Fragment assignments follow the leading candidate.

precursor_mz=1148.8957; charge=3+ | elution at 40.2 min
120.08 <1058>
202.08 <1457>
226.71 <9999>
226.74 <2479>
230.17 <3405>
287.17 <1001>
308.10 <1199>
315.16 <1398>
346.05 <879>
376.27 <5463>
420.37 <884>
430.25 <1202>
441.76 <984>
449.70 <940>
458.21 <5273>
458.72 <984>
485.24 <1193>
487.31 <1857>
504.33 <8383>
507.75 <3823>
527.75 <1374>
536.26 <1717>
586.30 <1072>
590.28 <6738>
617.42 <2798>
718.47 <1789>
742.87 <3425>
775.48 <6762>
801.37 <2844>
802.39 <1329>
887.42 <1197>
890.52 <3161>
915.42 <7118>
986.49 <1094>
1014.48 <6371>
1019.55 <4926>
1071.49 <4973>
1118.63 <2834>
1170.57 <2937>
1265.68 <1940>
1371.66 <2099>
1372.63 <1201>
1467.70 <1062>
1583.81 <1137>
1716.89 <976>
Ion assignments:
mz,ion
120.08,immonium F
202.08,SN internal
230.17,whole tag
308.10,C[Carbamidomethyl]F internal
315.16,SNI internal
376.27,y1
430.25,b2
487.31,y2-NH3
504.33,y2
590.28,b3
617.42,y3
718.47,y4
775.48,y5
801.37,b5
802.39,b5+i
887.42,a6
890.52,y6
915.42,b6
986.49,a7
1014.48,b7
1019.55,y7
1071.49,b8
1118.63,y8
1170.57,b9
1265.68,y9
1371.66,b11
1467.70,b12-NH3
1583.81,b13
First choice: [TMT6plex]-EAC[Carbamidomethyl]PNNVGVSNIVFSDSC[Carbamidomethyl]FVEDGTIQK[TMT6plex] (0.99)
Modifications: a TMT 6/10/11-plex tag on the N-terminus, carbamidomethylation on C3, carbamidomethylation on C18 and a TMT 6/10/11-plex tag on K27
Elemental formula: C142[13C]8H236N36[15N]2O50S2
Calculated monoisotopic mass: 3443.6743 Da
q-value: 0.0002
Stretches of unproven order: E1-A2, P4-N5, S10-N11, I12-V13, F14-C18

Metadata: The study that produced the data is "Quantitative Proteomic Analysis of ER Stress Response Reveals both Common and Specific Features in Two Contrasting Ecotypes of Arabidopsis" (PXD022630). The sample material stems from Arabidopsis thaliana. Protein cleavage by trypsin. Which instrument and fragmentation? Q Exactive and HCD.